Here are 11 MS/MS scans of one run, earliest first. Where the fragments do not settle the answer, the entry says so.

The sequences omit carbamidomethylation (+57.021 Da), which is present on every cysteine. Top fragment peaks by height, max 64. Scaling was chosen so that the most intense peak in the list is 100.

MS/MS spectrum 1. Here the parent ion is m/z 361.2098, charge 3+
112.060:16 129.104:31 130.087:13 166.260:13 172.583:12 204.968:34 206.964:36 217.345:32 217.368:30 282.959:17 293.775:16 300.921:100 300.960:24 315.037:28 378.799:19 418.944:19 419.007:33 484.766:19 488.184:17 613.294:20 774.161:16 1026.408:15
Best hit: none found

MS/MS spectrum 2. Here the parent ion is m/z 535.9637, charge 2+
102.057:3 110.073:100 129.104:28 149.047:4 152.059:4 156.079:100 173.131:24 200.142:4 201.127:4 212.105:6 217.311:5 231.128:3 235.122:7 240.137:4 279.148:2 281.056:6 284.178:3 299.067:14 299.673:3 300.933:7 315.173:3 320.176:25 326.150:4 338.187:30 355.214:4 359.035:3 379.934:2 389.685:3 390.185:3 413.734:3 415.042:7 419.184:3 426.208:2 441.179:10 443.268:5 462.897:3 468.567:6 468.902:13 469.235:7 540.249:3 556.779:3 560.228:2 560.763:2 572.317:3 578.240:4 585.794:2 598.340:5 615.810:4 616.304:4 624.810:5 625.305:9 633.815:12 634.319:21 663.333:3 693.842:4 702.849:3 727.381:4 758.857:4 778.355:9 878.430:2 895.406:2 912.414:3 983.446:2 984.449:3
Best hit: unassigned

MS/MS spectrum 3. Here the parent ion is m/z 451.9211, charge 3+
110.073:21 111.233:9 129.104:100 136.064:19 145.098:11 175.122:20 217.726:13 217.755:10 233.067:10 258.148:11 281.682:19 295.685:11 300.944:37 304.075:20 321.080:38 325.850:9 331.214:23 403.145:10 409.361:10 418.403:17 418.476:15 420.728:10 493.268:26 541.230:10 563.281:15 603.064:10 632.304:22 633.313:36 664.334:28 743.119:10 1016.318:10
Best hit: unidentified

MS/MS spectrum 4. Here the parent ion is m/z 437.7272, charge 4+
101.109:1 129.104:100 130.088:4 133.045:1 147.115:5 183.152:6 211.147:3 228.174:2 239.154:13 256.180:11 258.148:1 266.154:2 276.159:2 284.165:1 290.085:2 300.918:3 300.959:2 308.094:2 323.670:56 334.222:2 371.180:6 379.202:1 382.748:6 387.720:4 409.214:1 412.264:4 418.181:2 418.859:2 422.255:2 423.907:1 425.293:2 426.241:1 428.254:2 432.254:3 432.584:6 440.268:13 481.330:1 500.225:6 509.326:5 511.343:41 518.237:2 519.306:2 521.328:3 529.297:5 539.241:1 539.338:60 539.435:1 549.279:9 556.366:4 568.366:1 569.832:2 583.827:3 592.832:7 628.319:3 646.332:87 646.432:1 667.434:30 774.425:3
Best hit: unidentified

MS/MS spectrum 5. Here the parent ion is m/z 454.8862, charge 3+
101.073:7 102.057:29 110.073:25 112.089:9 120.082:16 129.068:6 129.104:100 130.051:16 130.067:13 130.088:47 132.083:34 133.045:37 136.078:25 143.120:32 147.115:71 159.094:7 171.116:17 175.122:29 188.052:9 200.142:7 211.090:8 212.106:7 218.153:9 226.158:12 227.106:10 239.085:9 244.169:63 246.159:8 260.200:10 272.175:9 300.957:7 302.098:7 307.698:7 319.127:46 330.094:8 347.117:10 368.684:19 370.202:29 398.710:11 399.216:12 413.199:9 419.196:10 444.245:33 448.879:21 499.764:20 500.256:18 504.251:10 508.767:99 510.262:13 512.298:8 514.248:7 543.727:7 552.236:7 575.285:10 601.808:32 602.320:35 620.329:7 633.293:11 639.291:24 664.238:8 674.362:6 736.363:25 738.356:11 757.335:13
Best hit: CWENRNENIK (strong, 95%)
Chemical formula: C56H87N19O19S
Calculated mass: 1361.6146 Da
Error: +16.2 ppm
Order not fixed by the main ion series: N4-N8
Assigned peaks:
147.115 → y1
260.200 → y2
444.245 → y7^2
508.767 → y8^2
601.808 → y9^2
129.104 → y1-H2O
130.088 → y1-NH3
499.764 → y8-H2O^2
500.256 → y8-NH3^2
133.045 → a1
319.127 → a2
448.879 → precursor-H2O^3
514.248 → internal ENRN
102.057 → immonium E
112.089 → immonium R-NH3
159.094 → immonium W

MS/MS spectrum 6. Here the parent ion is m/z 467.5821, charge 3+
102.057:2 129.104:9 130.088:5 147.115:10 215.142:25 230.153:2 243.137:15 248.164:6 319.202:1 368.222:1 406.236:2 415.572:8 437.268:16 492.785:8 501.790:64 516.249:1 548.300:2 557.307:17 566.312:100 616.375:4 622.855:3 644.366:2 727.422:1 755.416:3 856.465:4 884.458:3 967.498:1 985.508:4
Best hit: no reliable match

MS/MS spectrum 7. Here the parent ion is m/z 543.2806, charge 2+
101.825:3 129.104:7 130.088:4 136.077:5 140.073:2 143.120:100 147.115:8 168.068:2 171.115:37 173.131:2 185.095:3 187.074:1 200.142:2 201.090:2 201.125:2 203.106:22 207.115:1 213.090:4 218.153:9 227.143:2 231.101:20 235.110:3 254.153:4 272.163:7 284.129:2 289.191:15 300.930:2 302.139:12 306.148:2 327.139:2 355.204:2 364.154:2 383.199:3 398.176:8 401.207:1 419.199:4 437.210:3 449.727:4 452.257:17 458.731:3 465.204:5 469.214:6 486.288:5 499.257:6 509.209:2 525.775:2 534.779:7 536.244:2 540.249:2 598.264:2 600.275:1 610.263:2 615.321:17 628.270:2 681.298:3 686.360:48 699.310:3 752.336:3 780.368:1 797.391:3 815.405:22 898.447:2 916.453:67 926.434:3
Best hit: no peptide assigned

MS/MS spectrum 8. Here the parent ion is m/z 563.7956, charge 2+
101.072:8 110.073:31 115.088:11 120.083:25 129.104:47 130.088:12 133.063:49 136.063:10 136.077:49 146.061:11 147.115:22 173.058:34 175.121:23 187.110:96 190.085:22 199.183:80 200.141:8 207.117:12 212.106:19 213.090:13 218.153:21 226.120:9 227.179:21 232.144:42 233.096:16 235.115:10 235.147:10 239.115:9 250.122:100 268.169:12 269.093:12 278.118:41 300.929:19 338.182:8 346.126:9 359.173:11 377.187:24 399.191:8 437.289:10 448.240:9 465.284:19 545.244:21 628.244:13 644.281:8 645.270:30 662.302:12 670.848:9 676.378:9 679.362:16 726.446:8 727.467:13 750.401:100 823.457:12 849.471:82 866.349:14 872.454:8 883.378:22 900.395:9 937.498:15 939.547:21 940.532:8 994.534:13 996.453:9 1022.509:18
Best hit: NYVANNIYR (strong, 85%) / anything else (very weak, 15%)
Chemical formula: C50H75N15O15
Calculated mass: 1125.5567 Da
Error: +17.7 ppm
Source protein: Putative regulator of WalRK (walI, A0A1D2K426)
Order not fixed by the main ion series: N1-Y2, N5-Y8
Assigned peaks:
175.121 → y1
679.362 → y5
750.401 → y6
849.471 → y7
278.118 → b2
377.187 → b3
359.173 → b3-H2O
545.244 → b5-NH3
250.122 → a2
136.077 → immonium Y

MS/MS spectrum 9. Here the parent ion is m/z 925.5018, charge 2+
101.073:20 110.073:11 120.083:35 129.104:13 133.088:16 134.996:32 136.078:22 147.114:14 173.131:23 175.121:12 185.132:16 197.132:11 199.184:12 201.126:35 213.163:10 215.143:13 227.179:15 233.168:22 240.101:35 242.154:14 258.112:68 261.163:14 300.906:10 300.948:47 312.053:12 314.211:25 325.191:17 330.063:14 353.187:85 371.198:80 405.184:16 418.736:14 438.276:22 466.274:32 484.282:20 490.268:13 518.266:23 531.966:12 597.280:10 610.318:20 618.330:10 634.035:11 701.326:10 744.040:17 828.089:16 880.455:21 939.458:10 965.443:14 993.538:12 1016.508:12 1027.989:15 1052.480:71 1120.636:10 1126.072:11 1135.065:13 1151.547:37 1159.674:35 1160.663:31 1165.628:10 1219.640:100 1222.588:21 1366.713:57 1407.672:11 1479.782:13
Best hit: none found

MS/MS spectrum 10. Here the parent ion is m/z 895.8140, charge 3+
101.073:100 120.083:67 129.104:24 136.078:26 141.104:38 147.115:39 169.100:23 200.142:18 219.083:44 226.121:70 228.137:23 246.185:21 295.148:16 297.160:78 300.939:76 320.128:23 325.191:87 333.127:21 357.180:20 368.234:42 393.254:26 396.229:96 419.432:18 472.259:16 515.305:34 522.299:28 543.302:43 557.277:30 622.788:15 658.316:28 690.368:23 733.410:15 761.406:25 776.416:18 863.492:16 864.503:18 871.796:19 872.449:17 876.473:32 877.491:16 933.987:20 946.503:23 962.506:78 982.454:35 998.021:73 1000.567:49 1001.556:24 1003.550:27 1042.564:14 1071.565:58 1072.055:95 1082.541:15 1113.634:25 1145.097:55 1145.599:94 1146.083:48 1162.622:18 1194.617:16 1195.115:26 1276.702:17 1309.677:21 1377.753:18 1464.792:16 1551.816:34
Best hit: not identified

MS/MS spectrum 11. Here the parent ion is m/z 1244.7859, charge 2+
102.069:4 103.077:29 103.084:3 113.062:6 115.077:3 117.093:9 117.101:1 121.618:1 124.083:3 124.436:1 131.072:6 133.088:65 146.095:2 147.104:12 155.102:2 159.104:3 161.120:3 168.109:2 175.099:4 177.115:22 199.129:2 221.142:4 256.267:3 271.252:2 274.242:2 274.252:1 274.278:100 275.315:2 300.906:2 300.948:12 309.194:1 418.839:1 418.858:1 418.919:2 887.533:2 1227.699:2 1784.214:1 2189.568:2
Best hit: no peptide assigned

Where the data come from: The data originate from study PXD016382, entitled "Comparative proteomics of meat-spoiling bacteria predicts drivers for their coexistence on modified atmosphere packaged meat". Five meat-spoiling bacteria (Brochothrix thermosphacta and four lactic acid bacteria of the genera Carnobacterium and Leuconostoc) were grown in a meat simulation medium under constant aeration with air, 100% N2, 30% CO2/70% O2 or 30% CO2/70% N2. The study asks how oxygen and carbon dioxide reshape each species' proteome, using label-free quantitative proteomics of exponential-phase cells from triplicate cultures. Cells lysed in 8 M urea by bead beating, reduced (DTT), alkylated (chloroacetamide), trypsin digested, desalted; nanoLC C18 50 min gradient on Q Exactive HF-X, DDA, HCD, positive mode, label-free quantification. Conditions of this sample: material: bacterial cells; medium: meat simulation medium; time: exponential growth phase. Enzyme: trypsin. Instrument = Q Exactive HF-X; fragmentation = HCD.